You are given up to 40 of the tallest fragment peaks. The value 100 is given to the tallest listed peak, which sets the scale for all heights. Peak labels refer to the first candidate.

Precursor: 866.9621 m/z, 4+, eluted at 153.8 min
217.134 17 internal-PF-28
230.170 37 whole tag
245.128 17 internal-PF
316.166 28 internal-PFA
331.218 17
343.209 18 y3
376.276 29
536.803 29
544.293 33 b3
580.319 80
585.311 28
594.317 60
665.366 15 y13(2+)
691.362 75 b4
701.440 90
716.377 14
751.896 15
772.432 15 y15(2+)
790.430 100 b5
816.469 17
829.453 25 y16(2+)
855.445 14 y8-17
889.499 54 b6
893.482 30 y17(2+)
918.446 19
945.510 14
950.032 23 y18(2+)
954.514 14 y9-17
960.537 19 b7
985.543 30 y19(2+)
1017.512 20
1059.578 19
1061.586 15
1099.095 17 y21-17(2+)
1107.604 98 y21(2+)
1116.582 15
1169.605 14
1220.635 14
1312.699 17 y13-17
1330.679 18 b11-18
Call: [TMT6plex]-QGEFVVAM[Oxidation]GSPFALQNTITSGIVSSAQRPAR [0.90]
Elemental formula: C148[13C]4H247N42[15N]O47S | Intensity explained: 58% | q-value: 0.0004 | Protein: Serine protease HTRA2, mitochondrial (HTRA2, O43464) | Organism: Homo sapiens | Residues whose order the peaks leave open: Q1-E3, M8-S10, P11-F12, T17-I18, T19-R28, P29-R31

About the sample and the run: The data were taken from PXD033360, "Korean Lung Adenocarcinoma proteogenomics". The analysed material came from Homo sapiens. The sample: material: lung tissue; clinical group: never-smoker lung adenocarcinoma without EGFR or ALK alteration; extract: tryptic peptides, high-pH reversed-phase fraction, global proteome; fraction: 11. Digested with trypsin. Acquired on Q Exactive with HCD.